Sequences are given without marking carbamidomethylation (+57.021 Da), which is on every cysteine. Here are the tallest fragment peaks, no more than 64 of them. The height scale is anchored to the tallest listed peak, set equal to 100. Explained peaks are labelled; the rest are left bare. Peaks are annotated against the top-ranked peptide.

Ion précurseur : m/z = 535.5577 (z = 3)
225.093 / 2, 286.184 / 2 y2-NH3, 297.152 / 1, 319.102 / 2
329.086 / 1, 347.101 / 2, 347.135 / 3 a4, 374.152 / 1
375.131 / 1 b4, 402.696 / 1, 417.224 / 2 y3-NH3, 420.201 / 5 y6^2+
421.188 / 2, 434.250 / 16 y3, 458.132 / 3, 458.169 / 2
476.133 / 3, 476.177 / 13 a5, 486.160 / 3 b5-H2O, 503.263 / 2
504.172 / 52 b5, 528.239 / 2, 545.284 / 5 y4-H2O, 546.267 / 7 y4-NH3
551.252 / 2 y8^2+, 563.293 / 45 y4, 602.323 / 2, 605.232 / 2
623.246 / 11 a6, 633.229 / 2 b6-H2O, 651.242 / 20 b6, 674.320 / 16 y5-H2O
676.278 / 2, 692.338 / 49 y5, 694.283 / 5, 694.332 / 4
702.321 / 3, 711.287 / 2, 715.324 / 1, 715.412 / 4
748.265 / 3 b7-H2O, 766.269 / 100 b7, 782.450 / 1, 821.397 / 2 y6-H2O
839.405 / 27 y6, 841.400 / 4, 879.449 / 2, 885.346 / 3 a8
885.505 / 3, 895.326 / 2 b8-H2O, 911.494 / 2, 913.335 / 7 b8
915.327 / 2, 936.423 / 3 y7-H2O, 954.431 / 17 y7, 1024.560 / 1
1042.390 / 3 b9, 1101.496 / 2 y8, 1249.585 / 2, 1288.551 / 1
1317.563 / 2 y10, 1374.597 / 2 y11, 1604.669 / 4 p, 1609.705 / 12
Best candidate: M[Oxidation]T[Dehydrated]GSEFDFEEMKR [75%]; or M[Oxidation]TGS[Dehydrated]EFDFEEMKR [10%]; or M[Oxidation]TGSE[Dehydrated]FDFEEMKR [5%]
Localization is not certain.
Taxon: Mus musculus
Precursor neutral mass: 1603.651 Da

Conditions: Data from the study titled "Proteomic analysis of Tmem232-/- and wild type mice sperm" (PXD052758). The origin of the sample is Mus musculus. Sample conditions: material: sperm from caudal epididymis; time: 8 weeks old; multiplexed genotypes: Tmem232 knockout and wild type. The protease here was trypsin. Instrument of acquisition: timsTOF Pro. Fragment peaks have been charge-reduced to 1+ wherever their charge could be determined.